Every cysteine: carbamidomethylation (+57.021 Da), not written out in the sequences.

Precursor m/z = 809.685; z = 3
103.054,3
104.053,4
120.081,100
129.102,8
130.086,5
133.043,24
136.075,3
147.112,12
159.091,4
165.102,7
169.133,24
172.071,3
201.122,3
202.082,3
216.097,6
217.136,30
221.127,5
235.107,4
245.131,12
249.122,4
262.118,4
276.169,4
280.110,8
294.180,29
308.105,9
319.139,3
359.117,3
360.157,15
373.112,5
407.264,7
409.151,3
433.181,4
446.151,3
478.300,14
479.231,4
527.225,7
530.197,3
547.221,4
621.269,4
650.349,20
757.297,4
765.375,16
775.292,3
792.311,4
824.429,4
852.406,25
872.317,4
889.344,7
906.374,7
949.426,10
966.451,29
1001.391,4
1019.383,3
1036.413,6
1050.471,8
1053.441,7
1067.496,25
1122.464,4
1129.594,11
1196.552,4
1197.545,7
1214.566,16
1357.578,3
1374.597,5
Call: LMDFNNGNFCFTNSDGDAIFK 99%
Modifications: only the fixed ones
Chemical formula: C106H151N27O35S2
Bonds covered: 15 of 20
Neutral mass: 2426.033 Da
Order not shown by the fragments: L1-M2, F4-N5, N6-N8, G16-D17
Fragment annotation:
104.053	imm(M)
120.081	imm(F)
129.102	y1-H2O
130.086	y1-NH3
133.043	imm(C(cam))
147.112	y1
172.071	internal-NG
202.082	internal-NS
216.097	internal-TN
217.136	a2
221.127	internal-FT-CO
245.131	b2
249.122	internal-FT
262.118	internal-FN
276.169	y2-H2O
280.110	internal-FC-CO
294.180	y2
308.105	internal-FC
319.139	internal-GNF
359.117	internal-DGDA
360.157	b3
407.264	y3
409.151	internal-CFT
433.181	internal-FNNG
478.300	y4
621.269	b5
650.349	y6
765.375	y7
852.406	y8
889.344	b8-NH3
906.374	b8
949.426	y9-NH3
966.451	y9
1036.413	b9-NH3
1050.471	y10-NH3
1053.441	b9
1067.496	y10
1196.552	y11-H2O
1197.545	y11-NH3
1214.566	y11
1357.578	y12-NH3
1374.597	y12

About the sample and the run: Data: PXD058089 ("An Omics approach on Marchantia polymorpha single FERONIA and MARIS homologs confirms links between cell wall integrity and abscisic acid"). Taxonomy: Marchantia polymorpha. Sample details: run type: fraction series; material: thallus with rhizoids; pooled conditions: Tak-1, Tak-2, Mpfer-1, Mpmri-1; extract: strong cation exchange fractionation; fraction: SCX fraction 8. Proteins were proteolysed with trypsin. Spectra were recorded on Q Exactive Plus using HCD fragmentation.